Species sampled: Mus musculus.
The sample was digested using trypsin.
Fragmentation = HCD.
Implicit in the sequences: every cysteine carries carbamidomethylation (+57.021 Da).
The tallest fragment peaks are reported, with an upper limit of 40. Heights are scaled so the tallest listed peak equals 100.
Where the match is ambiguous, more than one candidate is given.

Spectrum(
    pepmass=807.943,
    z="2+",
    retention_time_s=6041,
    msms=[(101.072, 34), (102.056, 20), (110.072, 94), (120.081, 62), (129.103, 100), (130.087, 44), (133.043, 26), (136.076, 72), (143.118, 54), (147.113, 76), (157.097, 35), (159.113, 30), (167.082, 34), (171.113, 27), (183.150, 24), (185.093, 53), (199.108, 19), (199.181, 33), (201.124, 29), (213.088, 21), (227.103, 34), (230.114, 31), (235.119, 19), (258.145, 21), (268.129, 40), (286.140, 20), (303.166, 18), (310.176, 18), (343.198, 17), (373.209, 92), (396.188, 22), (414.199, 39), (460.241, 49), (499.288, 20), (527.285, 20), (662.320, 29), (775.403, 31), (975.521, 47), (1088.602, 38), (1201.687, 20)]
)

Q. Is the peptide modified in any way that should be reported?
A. Negative.

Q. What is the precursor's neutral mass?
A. The expression (m/z − 1.00728) × 2 evaluates to 1613.871 Da.

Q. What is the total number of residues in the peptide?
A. The peptide is 15 residues long.

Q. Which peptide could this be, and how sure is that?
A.
#1 PSTQLLSLLAMSPEK, high

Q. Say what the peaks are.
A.
immonium Q	101.072
immonium E	102.056
y1-H2O	129.103
y1-NH3	130.087
y1	147.113
a2	157.097
b2-H2O	167.082
b2	185.093
int(PE-CO)	199.108
int(LS)	201.124
int(PE)	227.103
int(TQ)	230.114
a3	258.145
b3-H2O	268.129
b3	286.140
int(TQL)	343.198
y3	373.209
b4-H2O	396.188
b4	414.199
y4	460.241
a5	499.288
b5	527.285
y6	662.320
y7	775.403
y9	975.521
y10	1088.602
y11	1201.687

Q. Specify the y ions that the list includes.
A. y1, y3, y4, y6, y7, y9, y10 and y11.

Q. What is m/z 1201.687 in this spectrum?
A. The peak at m/z 1201.687 is assigned to y11, which represents the last 11 residues (LLSLLAMSPEK), charge 1+.

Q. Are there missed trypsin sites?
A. Count: 0.